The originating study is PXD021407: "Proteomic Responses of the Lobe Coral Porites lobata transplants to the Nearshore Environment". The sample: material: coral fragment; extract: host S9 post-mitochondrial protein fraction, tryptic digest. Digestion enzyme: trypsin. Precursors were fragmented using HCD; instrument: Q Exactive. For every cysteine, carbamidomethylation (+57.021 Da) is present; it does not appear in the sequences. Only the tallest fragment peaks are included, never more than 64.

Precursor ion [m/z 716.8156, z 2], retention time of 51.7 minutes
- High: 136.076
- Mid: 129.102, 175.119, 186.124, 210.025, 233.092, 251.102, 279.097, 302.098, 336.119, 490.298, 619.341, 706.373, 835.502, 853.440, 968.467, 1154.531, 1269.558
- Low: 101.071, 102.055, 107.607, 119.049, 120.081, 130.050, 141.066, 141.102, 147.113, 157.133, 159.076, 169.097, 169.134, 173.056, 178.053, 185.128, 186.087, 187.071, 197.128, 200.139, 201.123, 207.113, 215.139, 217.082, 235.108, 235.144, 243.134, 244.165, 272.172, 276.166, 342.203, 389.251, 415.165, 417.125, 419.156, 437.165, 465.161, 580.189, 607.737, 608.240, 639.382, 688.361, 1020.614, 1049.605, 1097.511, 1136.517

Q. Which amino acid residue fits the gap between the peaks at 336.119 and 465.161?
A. The step is 129.042; glutamate (E) has residue mass 129.043 and matches it.

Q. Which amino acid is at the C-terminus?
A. R, arginine.

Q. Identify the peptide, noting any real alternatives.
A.
1. YDGEDFSETLTR: firm

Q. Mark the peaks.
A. 175.12 = y1 +R; 276.17 = y2 +T; 389.25 = y3 +L; 490.30 = y4 +T; 619.34 = y5 +E; 706.37 = y6 +S; 853.44 = y7 +F; 968.47 = y8 +D; 1097.51 = y9 +E; 1154.53 = y10 +G; 1269.56 = y11 +D; 279.10 = b2 +YD; 336.12 = b3 +G; 465.16 = b4 +E; 580.19 = b5 +D; 688.36 = y6-H2O; 1136.52 = y10-H2O; 251.10 = a2; 437.17 = a4; 159.08 = internal GE-CO; 173.06 = internal DG; 187.07 = internal GE; 197.13 = internal TL-H2O; 207.11 = internal FS-CO; 215.14 = internal TL; 217.08 = internal SE; 235.11 = internal FS; 302.10 = internal DGE; 417.13 = internal DGED; 102.06 = immonium E; 120.08 = immonium F; 136.08 = immonium Y

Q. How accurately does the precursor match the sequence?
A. +0.9 ppm, based on a calculated m/z of 716.8150.

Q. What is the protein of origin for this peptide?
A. Uncharacterized protein (PLOB_00048033, A0ABN8N7H9), residues 319 to 330.

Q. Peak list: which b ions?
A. b2, b3, b4 and b5.